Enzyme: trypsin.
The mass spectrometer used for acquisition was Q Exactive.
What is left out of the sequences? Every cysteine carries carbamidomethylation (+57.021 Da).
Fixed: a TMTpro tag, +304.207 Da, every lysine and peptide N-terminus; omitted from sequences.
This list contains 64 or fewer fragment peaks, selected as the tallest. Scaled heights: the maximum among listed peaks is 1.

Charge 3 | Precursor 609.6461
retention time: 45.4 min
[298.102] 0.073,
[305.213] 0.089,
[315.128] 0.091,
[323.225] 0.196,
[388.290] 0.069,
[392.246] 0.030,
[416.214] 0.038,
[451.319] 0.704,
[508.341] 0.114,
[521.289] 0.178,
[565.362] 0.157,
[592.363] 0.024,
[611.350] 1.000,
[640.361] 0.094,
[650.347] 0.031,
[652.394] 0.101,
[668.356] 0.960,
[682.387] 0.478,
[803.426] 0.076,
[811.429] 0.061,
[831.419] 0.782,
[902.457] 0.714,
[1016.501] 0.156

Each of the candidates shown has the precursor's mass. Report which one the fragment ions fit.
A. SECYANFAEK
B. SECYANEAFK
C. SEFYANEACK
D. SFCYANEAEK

The answer is C. For the b and y ions, the match counts are 3 for A, 3 for B, 10 for C and 2 for D.

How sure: very strong, 99%
Explained peaks:
mz,ion
611.350,y2
668.356,b3
831.419,b4
902.457,b5
451.319,y1
682.387,y3
521.289,b2
1016.501,b6
640.361,a3
315.128,internal-ANE
305.213,cleaved tag
803.426,a4
811.429,y4
650.347,b3-18
392.246,b1